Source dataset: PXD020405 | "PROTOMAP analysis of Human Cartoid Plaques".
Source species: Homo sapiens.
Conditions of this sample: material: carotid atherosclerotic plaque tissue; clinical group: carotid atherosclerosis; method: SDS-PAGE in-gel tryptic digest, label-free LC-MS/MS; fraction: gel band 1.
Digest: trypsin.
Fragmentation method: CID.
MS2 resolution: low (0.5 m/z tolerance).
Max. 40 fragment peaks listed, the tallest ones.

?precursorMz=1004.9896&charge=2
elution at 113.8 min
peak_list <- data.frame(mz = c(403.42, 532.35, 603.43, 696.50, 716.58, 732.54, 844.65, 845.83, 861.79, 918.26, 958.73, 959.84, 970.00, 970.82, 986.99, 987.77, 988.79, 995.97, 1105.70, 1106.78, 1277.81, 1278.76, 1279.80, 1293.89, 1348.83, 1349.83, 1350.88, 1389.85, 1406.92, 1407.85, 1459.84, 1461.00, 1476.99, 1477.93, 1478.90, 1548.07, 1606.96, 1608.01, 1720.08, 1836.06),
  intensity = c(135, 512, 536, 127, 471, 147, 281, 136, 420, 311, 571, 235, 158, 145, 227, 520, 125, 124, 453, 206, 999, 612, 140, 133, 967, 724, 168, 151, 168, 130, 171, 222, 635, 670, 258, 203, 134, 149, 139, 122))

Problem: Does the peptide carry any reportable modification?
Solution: Yes. Present: carbamidomethylation on D9.

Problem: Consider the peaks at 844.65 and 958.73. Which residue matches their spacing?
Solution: Between the peaks lies a gap of 114.08, matching asparagine (N), for which the residue mass is 114.04.

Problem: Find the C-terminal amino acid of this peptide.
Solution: Arginine [R].

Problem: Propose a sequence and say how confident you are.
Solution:
* SSLSSAQAD(cam)FNQLAELDR (90%)

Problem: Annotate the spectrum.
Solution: 403.42 = y3 | 532.35 = y4 | 603.43 = y5 | 716.58 = y6 | 844.65 = y7 | 958.73 = y8 | 1105.70 = y9 | 1277.81 = y10 | 1348.83 = y11 | 1476.99 = y12 | 1548.07 = y13 | 861.79 = y15++ | 918.26 = y16++ | 732.54 = b8 | 1293.89 = b12 | 1406.92 = b13 | 1477.93 = b14 | 1606.96 = b15 | 1720.08 = b16 | 1389.85 = b13-NH3 | 1461.00 = b14-NH3 | 1459.84 = b14-H2O or y12-NH3 | 995.97 = parent-H2O++ | 845.83 = y7 M+1 | 959.84 = y8 M+1 | 1106.78 = y9 M+1 | 1278.76 = y10 M+1 | 1349.83 = y11 M+1 | 1407.85 = b13 M+1 | 1478.90 = b14 M+1 | 1608.01 = b15 M+1